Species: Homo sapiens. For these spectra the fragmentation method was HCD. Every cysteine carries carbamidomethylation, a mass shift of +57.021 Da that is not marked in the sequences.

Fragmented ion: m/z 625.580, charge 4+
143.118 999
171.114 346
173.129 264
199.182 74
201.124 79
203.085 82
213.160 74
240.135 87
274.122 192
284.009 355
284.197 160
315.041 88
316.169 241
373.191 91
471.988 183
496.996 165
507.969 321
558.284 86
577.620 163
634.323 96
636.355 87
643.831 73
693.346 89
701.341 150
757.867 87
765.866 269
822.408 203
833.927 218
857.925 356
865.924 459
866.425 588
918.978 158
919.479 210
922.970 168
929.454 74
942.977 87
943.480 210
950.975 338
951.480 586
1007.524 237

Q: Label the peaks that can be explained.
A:
- y4+, 558.284
- y7+ +ELE, 929.454
- y10++ +TQK, 643.831
- y11++ +D, 701.341
- y12++ +E, 765.866
- y13++ +L, 822.408
- y14++ +S, 865.924
- y14+++, 577.620
- y16++ +GI, 950.975
- y16+++, 634.323
- y17++ +L, 1007.524
- b2+ +IC, 274.122
- b3+ +V, 373.191
- y14-CH4SO++, 833.927
- y16-CH4SO++, 918.978
- int LLG, 284.197
- y14++ isotope, 866.425
- y16-CH4SO++ isotope, 919.479
- y16++ isotope, 951.480

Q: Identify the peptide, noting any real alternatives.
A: ICVLLGISLEDTQKELEHM[Oxidation]VR
How sure: high
Close rivals: -

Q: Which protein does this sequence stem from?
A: D-aminoacyl-tRNA deacylase 1 (DTD1, Q8TEA8), residues 27 to 47.

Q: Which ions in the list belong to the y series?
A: y4, y7, y10, y11, y12, y13, y14, y16 and y17.